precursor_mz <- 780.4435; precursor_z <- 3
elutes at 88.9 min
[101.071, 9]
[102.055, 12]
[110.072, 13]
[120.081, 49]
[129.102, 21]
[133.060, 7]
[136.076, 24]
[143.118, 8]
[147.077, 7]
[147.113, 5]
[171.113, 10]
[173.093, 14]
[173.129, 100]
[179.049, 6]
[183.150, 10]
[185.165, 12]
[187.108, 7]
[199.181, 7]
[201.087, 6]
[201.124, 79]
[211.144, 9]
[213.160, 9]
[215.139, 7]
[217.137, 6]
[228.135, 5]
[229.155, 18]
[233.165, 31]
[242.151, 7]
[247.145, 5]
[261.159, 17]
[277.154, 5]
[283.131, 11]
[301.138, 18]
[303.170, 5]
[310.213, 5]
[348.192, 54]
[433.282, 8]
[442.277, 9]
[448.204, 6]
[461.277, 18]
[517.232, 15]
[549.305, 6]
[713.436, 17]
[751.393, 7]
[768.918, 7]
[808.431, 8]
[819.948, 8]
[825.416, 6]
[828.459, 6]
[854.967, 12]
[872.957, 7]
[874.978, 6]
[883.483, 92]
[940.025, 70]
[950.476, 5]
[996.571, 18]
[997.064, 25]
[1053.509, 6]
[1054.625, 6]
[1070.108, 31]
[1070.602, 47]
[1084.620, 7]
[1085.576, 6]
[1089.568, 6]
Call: TVFIIGATNRPDIIDSALLRPG
Est. probability: 99%
Modified residues: none | Formula: C105H175N29O31 | Precursor error: +3.3 ppm | Bonds covered: 11 of 21 | Observed mass: 2338.309 Da | Peptide ends: one end was not made by the enzyme | Order taken from the database: T1-V2, A7-T8, N9-D12, S16-L18, L19-R20, P21-G22
Matched peaks:
[101.071, 9] = ?
[102.055, 12] = ?
[110.072, 13] = ?
[120.081, 49] = immonium F
[129.102, 21] = ?
[133.060, 7] = ?
[136.076, 24] = ?
[143.118, 8] = internal IG-CO
[147.077, 7] = ?
[147.113, 5] = ?
[171.113, 10] = internal IG
[173.093, 14] = y2
[173.129, 100] = a2
[179.049, 6] = ?
[183.150, 10] = ?
[185.165, 12] = ?
[187.108, 7] = ?
[199.181, 7] = ?
[201.087, 6] = ?
[201.124, 79] = b2
[211.144, 9] = ?
[213.160, 9] = ?
[215.139, 7] = ?
[217.137, 6] = ?
[228.135, 5] = ?
[229.155, 18] = ?
[233.165, 31] = internal FI-CO
[242.151, 7] = internal IGA
[247.145, 5] = internal VF
[261.159, 17] = internal FI
[277.154, 5] = ?
[283.131, 11] = ?
[301.138, 18] = ?
[303.170, 5] = ?
[310.213, 5] = ?
[348.192, 54] = b3
[433.282, 8] = a4
[442.277, 9] = y4
[448.204, 6] = ?
[461.277, 18] = b4
[517.232, 15] = ?
[549.305, 6] = ?
[713.436, 17] = y7
[751.393, 7] = ?
[768.918, 7] = y14++
[808.431, 8] = ?
[819.948, 8] = ?
[825.416, 6] = ?
[828.459, 6] = y8
[854.967, 12] = y16++
[872.957, 7] = ?
[874.978, 6] = y17-NH3++
[883.483, 92] = y17++
[940.025, 70] = y18++
[950.476, 5] = ?
[996.571, 18] = y19++
[997.064, 25] = b19-H2O++
[1053.509, 6] = ?
[1054.625, 6] = y10
[1070.108, 31] = y20++
[1070.602, 47] = y20++ isotope
[1084.620, 7] = ?
[1085.576, 6] = ?
[1089.568, 6] = ?

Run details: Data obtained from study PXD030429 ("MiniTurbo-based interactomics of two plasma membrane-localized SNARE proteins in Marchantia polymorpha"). The sample was taken from Marchantia polymorpha. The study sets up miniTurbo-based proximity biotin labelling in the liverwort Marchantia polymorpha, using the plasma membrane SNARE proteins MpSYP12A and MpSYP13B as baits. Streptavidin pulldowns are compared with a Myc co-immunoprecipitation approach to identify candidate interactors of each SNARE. Proteolysis was carried out with trypsin. Spectra were recorded on Q Exactive using HCD fragmentation.